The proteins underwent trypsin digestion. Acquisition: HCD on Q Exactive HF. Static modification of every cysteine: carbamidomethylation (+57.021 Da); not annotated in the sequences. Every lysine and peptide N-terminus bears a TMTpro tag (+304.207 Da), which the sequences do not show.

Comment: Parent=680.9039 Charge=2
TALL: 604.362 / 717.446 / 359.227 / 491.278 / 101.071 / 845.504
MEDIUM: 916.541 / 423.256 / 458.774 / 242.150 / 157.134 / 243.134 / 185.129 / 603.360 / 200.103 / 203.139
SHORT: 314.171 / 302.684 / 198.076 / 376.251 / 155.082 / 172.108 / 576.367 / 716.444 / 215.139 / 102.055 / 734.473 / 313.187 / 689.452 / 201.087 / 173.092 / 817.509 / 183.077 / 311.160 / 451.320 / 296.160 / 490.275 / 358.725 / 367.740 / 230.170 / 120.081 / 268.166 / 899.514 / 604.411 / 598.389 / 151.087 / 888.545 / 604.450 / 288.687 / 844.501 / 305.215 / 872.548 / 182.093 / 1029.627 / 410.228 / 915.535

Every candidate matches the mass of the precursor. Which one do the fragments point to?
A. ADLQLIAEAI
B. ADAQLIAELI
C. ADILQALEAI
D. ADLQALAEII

ADILQALEAI, option C. How many b and y ions match? 6 for A, 3 for B, 8 for C and 4 for D.

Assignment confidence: 0.99
Interpreted peaks: imm(Q) = 101.071; imm(E) = 102.055; QA-CO internal = 172.108; EA-CO internal = 173.092; EA-H2O internal = 183.077; y2-H2O = 185.129; QA internal = 200.103; EA internal = 201.087; y2 = 203.139; LE-CO internal = 215.139; LQ internal = 242.150; LE internal = 243.134; whole tag = 305.215; LQA internal = 313.187; y3-H2O = 314.171; b1 = 376.251; b2 = 491.278; a3 = 576.367; b3 = 604.362; a4 = 689.452; b4 = 717.446; a5 = 817.509; b5 = 845.504; a6 = 888.545; b6-NH3 = 899.514; b6 = 916.541; b7 = 1029.627